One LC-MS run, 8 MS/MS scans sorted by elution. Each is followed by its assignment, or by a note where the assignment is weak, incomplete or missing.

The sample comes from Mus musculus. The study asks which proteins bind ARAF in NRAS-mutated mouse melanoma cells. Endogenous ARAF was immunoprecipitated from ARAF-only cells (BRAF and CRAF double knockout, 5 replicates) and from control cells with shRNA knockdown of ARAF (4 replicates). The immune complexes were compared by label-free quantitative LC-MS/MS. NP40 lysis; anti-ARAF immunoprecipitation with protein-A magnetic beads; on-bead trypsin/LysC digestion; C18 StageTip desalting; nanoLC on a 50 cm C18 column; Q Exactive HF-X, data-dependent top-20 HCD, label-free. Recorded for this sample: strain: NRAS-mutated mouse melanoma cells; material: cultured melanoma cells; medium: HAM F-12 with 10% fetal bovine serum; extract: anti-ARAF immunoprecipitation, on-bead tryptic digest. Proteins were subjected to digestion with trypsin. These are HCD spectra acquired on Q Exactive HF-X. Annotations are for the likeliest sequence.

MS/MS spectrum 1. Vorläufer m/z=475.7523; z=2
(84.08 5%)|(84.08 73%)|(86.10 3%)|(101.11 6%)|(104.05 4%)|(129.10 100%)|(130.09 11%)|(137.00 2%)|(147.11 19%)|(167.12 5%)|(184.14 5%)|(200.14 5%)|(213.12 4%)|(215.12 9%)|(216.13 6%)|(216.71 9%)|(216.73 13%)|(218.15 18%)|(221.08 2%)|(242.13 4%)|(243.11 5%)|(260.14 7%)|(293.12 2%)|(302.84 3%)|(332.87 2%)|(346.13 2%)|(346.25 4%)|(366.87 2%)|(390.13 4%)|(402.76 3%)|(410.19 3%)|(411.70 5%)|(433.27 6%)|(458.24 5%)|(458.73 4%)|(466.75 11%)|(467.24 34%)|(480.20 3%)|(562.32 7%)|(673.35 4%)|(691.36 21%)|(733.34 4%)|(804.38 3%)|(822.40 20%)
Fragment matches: 129.10 y1-H2O; 84.08 immonium K-NH3; 467.24 p-NH3++; 691.36 y6; 822.40 y7; 147.11 y1; 218.15 y2; 130.09 y1-NH3; 466.75 p-H2O++; 260.14 b2; 562.32 y5; 101.11 a1; 216.13 int. SK; 433.27 y4; 243.11 b2-NH3; 200.14 y2-H2O; 411.70 y7++; 733.34 b6; 673.35 y6-H2O; 104.05 immonium M; 346.25 y3; 242.13 b2-H2O; 390.13 int. MEE; 804.38 b7; 346.13 int. EES
Sequence: KMEESKAK
Probability: 99%
Other candidates: none in contention

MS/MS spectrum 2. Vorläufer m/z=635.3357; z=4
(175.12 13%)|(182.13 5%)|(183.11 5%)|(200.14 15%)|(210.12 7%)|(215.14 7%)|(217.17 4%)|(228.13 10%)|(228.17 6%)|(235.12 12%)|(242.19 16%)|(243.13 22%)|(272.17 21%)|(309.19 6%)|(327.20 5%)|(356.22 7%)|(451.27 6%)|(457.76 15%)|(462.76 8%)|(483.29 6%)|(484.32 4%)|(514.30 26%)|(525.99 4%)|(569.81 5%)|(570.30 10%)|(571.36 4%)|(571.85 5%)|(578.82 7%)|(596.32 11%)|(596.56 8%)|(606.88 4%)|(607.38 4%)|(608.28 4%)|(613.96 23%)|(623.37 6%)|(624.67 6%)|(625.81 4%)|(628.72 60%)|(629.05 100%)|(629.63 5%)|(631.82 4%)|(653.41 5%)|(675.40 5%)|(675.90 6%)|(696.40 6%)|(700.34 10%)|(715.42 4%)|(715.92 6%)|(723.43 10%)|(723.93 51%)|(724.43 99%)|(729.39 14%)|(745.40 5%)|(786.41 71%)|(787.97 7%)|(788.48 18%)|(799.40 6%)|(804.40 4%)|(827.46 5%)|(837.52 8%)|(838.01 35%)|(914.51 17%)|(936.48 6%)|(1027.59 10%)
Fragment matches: 786.41 y14-NH3++; 175.12 y1; 596.32 y21++++; 700.34 y6; 596.56 y21++++ iso1; 936.48 y17++; 799.40 y7; 624.67 y17+++; 745.40 b14++
Sequence: GVPHLYPEGVSKQPLHVSTEAHR
Probability: 60%
Other candidates: something unlisted (confidence 40%)
Another precursor seems to contribute: IELKGPENTLR (2+, m/z 635.36): 243.13 b2; 356.22 b3; 729.39 y6; 914.51 y8; 1027.59 y9

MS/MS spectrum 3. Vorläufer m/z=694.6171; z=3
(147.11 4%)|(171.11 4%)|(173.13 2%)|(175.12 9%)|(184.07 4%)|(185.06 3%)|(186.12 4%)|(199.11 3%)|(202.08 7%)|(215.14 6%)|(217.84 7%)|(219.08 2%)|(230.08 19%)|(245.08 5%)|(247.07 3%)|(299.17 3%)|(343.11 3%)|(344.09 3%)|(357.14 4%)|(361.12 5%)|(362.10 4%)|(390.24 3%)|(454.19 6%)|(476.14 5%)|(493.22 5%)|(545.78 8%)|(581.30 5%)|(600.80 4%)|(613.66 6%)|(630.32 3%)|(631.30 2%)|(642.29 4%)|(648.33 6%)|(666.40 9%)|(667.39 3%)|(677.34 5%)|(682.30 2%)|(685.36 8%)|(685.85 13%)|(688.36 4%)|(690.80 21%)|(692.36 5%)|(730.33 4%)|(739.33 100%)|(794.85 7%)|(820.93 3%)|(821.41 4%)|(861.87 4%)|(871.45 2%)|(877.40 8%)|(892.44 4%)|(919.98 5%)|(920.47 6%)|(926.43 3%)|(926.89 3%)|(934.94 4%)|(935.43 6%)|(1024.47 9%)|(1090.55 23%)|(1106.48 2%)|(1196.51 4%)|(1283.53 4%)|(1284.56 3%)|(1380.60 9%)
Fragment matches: 739.33 y14++; 690.80 y13++; 230.08 b2; 1024.47 y9; 1380.60 y13; 175.12 y1; 877.40 y8; 794.85 y15-H2O++; 202.08 a2; 648.33 y5; 454.19 int. PPSGD; 476.14 b4; 361.12 b3; 245.08 int. DE; 357.14 int. PSGD; 730.33 y14-H2O++; 1196.51 y11; 362.10 int. DMD; 247.07 int. DM; 630.32 y5-H2O; 344.09 b3-NH3; 926.89 y17++; 390.24 y3; 343.11 b3-H2O; 219.08 int. DM-CO; 631.30 y5-NH3
Sequence: NDMDEPPSGDFGGDEEKSR
Probability: 99%
Other candidates: none in contention

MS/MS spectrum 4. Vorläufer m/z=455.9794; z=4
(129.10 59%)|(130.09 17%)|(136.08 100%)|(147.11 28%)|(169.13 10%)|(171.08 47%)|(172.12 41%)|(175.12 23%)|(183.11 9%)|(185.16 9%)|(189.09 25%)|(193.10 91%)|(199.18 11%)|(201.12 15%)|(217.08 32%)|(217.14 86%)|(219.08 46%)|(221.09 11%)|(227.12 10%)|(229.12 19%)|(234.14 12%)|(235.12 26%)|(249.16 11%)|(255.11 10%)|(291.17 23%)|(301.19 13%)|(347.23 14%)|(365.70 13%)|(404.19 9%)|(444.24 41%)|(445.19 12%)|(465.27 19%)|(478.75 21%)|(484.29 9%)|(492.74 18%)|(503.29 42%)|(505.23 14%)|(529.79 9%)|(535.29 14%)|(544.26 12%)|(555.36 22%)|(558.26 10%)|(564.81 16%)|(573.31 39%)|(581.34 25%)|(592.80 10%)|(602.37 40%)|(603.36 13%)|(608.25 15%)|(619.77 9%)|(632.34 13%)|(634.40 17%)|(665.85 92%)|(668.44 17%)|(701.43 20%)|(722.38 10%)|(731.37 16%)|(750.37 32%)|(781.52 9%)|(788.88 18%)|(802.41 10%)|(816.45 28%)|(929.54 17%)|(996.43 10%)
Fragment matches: 665.85 y11++; 217.14 a2; 129.10 y1-H2O; 444.24 y11+++; 750.37 int. PVERMH; 147.11 y1; 581.34 y5; 291.17 y5++; 788.88 y13++; 130.09 y1-NH3; 731.37 y12++; 347.23 y3; 234.14 y2; 484.29 y4
Sequence: MIDMPVERMHPHLSK
Probability: 99%
Other candidates: none in contention

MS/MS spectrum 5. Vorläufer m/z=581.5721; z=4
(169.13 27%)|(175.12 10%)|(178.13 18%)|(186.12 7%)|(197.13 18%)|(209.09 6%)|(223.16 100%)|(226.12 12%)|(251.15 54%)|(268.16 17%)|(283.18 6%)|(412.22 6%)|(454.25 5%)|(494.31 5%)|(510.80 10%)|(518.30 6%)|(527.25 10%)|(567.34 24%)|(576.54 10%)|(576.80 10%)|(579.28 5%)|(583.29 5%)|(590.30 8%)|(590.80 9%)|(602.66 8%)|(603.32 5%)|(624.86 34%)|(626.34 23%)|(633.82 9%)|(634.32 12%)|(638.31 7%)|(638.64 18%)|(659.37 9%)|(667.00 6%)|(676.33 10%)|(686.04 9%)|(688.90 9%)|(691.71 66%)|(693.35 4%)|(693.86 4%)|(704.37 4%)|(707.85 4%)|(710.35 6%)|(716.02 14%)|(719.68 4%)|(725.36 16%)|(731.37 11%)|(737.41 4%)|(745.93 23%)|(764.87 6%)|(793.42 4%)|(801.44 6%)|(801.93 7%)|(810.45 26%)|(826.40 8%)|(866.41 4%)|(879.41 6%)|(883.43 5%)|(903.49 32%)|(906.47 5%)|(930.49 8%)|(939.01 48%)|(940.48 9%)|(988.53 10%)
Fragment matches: 223.16 a2; 691.71 y18+++; 251.15 b2; 939.01 y16++; 624.86 y11++; 903.49 y15++; 169.13 int. PV-CO; 810.45 y14++; 567.34 y10++; 745.93 y13++; 626.34 y16+++; 197.13 int. PV; 268.16 int. PVA; 725.36 b12-NH3++; 175.12 y1; 988.53 y17++; 510.80 y9++; 688.90 y12++; 659.37 y17+++; 602.66 y15+++; 930.49 y16-NH3++; 801.93 y14-NH3++; 518.30 b5; 801.44 y14-H2O++; 454.25 int. PVAW; 583.29 int. PVAWE; 737.41 y13-NH3++
Sequence: HIPVAWENKDIYAAAIRSLR
Probability: 99%
Other candidates: none in contention

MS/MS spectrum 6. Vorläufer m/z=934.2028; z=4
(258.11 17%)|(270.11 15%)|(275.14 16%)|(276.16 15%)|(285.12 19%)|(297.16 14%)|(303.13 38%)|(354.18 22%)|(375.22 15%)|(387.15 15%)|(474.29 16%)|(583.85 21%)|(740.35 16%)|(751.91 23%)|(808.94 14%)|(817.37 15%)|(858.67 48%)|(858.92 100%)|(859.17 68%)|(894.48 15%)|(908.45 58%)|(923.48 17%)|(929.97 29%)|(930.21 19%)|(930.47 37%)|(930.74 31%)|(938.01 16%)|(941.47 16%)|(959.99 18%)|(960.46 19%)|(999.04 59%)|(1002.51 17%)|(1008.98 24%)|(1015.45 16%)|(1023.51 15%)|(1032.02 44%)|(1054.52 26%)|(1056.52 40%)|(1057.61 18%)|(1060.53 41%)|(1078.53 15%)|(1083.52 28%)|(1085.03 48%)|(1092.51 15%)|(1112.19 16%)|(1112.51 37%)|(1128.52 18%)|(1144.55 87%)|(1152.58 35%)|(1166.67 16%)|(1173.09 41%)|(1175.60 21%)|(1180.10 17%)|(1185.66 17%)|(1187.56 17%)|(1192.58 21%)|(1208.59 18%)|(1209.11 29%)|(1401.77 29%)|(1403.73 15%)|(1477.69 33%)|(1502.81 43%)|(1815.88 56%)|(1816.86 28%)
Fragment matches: 1144.55 y31+++; 1502.81 y13; 303.13 b4; 1152.58 y21++; 1401.77 y12; 1209.11 y22++; 751.91 y13++; 1192.58 y33+++; 285.12 b4-H2O; 1002.51 y18++; 474.29 y4; 1015.45 b20-H2O++; 275.14 a4; 938.01 y17++; 276.16 y2; 387.15 int. PSSD; 375.22 y3
Sequence: SAGSPSSDQDEKQLGQDESTAITSEQNDILKVVEK
Probability: 90%
Other candidates: none in contention

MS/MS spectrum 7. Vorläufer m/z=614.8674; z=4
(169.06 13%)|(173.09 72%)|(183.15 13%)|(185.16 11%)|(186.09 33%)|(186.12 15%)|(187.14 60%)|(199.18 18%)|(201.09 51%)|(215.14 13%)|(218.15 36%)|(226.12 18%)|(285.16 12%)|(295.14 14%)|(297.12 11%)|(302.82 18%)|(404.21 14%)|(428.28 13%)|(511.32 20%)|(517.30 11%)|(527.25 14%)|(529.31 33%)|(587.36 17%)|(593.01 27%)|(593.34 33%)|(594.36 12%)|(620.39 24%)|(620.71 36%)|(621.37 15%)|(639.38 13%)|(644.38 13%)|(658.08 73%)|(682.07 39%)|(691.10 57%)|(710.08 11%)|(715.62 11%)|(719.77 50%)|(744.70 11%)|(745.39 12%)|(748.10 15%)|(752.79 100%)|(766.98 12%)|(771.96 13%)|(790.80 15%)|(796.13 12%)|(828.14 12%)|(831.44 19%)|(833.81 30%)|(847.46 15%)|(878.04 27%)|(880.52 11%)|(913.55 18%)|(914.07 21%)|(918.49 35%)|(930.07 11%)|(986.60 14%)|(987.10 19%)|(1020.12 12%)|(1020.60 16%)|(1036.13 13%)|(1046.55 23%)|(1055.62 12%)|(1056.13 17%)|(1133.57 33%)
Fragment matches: 752.79 y22+++; 658.08 y19+++; 173.09 a2; 691.10 y20+++; 201.09 b2; 218.15 y2; 620.39 y18+++; 511.32 y15+++; 587.36 y17+++; 1036.13 y20++; 285.16 int. GQV; 880.52 y17++; 930.07 y18++
Sequence: AEGQVLVLDGRGHLLGRLAAIVAK
Probability: 90%
Other candidates: none in contention

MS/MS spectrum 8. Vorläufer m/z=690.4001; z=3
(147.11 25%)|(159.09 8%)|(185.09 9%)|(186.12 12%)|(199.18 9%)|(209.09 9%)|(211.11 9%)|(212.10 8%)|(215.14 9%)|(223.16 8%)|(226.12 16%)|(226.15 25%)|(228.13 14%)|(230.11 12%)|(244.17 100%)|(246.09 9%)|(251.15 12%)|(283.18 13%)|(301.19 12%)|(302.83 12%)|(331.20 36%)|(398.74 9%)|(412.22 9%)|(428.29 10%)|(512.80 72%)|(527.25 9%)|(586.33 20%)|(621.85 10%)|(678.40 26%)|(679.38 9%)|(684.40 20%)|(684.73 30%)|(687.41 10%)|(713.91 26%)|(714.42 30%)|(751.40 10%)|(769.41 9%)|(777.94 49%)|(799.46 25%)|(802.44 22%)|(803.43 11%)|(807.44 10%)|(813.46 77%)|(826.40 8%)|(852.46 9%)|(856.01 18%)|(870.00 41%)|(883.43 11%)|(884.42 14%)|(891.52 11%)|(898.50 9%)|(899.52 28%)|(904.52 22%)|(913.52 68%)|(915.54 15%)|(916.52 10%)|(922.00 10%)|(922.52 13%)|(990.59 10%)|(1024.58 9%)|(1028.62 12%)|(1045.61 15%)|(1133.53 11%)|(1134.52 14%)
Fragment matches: 244.17 y2; 813.46 b14++; 512.80 b8++; 913.52 b16++; 777.94 b13++; 870.00 b15++; 331.20 y3; 684.73 p-NH3+++; 714.42 y7; 713.91 b12++; 678.40 b11++; 147.11 y1; 226.15 y2-H2O; 904.52 b16-H2O++; 684.40 p-H2O+++; 1045.61 y10; 621.85 b10++; 199.18 a2; 185.09 int. SP; 398.74 b6++
Sequence: ILRRQELDAFLAQALSPK
Probability: 98%
Other candidates: none in contention